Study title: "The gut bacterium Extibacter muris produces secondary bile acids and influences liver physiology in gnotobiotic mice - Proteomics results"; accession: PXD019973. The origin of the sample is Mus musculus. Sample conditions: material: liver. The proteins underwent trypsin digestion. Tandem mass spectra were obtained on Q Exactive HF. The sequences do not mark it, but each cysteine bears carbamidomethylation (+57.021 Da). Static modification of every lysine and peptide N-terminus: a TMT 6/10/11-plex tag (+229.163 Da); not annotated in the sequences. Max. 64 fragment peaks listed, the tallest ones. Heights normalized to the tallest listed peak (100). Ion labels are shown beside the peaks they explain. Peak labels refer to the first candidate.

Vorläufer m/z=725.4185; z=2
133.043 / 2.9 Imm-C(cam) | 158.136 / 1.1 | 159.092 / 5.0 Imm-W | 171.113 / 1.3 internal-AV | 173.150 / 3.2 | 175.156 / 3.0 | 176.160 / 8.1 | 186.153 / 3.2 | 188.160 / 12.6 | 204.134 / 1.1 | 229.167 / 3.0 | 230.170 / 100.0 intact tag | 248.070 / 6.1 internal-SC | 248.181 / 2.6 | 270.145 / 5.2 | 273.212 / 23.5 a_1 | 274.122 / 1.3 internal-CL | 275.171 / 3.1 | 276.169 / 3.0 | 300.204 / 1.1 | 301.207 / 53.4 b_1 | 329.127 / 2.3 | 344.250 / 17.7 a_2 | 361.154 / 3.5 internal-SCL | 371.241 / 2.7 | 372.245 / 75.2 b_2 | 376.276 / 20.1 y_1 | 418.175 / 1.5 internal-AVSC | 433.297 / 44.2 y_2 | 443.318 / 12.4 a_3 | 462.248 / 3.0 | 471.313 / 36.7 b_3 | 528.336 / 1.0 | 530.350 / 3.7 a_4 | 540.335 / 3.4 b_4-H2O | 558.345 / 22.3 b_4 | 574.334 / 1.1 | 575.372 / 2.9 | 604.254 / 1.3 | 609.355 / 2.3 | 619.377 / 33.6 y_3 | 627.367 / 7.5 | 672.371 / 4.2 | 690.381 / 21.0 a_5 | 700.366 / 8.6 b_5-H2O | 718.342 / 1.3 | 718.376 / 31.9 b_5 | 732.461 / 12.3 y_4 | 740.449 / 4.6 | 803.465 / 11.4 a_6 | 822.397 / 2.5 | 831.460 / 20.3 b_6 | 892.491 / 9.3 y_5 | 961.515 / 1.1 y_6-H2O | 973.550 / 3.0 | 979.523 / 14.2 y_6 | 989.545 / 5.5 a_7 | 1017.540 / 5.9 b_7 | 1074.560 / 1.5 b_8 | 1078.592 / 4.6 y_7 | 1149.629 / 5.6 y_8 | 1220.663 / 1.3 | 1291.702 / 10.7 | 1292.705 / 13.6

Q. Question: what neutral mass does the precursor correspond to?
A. By the relation M = (m/z − 1.00728) × 2, M is 1448.822 Da.

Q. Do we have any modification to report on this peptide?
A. None.

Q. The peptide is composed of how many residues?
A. A total of 9 residues.

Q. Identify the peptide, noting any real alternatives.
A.
1) AAVSCLWGK (confidence 99%)

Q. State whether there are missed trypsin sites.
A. No site was missed.

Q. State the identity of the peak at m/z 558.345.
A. The ion at m/z 558.345 is b_4, corresponding to the first 4 residues (AAVS), charge 1+.